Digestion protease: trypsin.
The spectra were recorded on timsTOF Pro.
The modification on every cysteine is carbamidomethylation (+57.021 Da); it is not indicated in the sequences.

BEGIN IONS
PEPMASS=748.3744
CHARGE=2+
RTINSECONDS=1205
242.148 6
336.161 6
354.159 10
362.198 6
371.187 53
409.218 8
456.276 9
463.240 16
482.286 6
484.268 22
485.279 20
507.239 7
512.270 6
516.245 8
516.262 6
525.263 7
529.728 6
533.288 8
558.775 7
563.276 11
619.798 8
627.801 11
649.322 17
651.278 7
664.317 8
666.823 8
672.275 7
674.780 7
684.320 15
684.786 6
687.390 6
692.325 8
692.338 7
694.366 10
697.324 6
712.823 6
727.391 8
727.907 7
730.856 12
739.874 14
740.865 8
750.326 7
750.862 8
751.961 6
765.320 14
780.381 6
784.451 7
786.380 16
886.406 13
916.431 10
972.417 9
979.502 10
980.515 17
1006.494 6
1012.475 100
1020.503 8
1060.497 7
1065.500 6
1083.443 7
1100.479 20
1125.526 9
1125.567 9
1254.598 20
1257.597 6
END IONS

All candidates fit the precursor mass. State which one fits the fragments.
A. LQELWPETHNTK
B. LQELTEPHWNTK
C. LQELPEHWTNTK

The answer is C. Matched b and y ion counts: 8 for A, 8 for B and 10 for C.

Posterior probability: 99%
Labelled peaks:
| m/z | ion |
|---|---|
| 362.198 | y3 |
| 463.240 | y4 |
| 649.322 | y5 |
| 786.380 | y6 |
| 1012.475 | y8 |
| 1125.567 | y9 |
| 563.276 | y9++ |
| 1254.598 | y10 |
| 627.801 | y10++ |
| 242.148 | b2 |
| 371.187 | b3 |
| 484.268 | b4 |
| 354.159 | b3-NH3 |
| 558.775 | b9-H2O++ |
| 456.276 | a4 |
| 651.278 | internal-PEHWT |
| 765.320 | internal-PEHWTN |